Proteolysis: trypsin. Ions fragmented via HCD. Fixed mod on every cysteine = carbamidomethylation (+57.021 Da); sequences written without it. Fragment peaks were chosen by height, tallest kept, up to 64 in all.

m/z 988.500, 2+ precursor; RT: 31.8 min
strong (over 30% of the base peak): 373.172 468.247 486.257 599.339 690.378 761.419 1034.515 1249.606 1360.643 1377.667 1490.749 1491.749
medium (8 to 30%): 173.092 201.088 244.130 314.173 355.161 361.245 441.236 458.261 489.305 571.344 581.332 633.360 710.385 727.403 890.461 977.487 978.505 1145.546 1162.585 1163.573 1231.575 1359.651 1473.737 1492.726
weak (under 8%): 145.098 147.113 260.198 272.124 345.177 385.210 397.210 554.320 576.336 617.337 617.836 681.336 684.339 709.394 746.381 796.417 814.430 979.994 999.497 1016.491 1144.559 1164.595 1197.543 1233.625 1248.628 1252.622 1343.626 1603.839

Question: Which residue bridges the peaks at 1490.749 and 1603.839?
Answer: Observed difference: 113.090. Matching residue: leucine or isoleucine (L/I). Residue mass: 113.084.

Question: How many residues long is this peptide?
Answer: 20 residues in total.

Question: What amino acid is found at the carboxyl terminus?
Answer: Lysine, K.

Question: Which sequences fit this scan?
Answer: TAAELLQSQGSQ[Deamidated]AGGSQTLK (almost certain)

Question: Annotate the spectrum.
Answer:
ion	m/z
a2	145.098
y1	147.113
b2	173.092
int. AE	201.088
b3	244.130
y2	260.198
int. AAE	272.124
int. AEL	314.173
a4	345.177
b4-H2O	355.161
y3	361.245
b4	373.172
int. AAEL	385.210
a5	458.261
b5-H2O	468.247
b5	486.257
y4	489.305
a6	571.344
y5	576.336
b6-H2O	581.332
b6	599.339
y6	633.360
y7	690.378
b7-H2O	709.394
b7	727.403
y8	761.419
b8-H2O	796.417
b8	814.430
y9	890.461
y10	977.487
p-NH3 2+	979.994
y11-H2O	1016.491
y11	1034.515
y12-H2O	1144.559
y12-NH3	1145.546
y12	1162.585
y13	1249.606
y14-H2O	1359.651
y14-NH3	1360.643
y14	1377.667
y15-NH3	1473.737
y15	1490.749
y15 isotope	1491.749
y16	1603.839

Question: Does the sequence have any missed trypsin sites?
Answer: None were missed.

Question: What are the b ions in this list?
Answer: b2, b3, b4, b5, b6, b7 and b8.

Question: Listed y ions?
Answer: y1, y2, y3, y4, y5, y6, y7, y8, y9, y10, y11, y12, y13, y14, y15 and y16.

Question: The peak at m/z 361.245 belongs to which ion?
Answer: The ion at m/z 361.245 is y3, corresponding to the last 3 residues (TLK), charge 1+.